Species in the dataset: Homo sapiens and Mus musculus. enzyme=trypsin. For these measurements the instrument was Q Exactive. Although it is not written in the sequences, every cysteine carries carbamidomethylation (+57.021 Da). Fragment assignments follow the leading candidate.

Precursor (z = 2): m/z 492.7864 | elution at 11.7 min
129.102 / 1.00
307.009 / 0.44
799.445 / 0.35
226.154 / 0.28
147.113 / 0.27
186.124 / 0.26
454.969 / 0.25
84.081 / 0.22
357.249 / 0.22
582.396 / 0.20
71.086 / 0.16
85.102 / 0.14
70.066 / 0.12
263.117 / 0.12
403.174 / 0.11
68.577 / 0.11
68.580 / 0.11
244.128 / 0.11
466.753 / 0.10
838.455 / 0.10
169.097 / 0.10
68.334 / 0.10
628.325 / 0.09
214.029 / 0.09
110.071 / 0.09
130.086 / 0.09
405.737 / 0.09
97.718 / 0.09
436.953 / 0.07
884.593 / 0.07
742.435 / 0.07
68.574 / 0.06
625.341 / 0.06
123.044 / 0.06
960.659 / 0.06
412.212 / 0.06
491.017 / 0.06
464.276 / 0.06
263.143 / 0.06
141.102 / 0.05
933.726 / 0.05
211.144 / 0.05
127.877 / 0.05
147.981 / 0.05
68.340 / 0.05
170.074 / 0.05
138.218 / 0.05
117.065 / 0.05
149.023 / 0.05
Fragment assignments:
147.113,y1
357.249,y3
582.396,y5
742.435,y6
799.445,y7
464.276,y8²⁺
186.124,b2
403.174,b4
628.325,b6
838.455,b8
129.102,y1-H2O
130.086,y1-NH3
169.097,b2-NH3
70.066,P immonium
84.081,K-NH3 immonium
Putative IDs:
  GKGCPKPIK, secure
Modified residues: only the fixed ones; Calculated monoisotopic mass: 983.5586 Da; Share of listed intensity explained: 49%; Bond coverage: 6 of 8; Order not fixed by the main ion series: P5-K6, P7-I8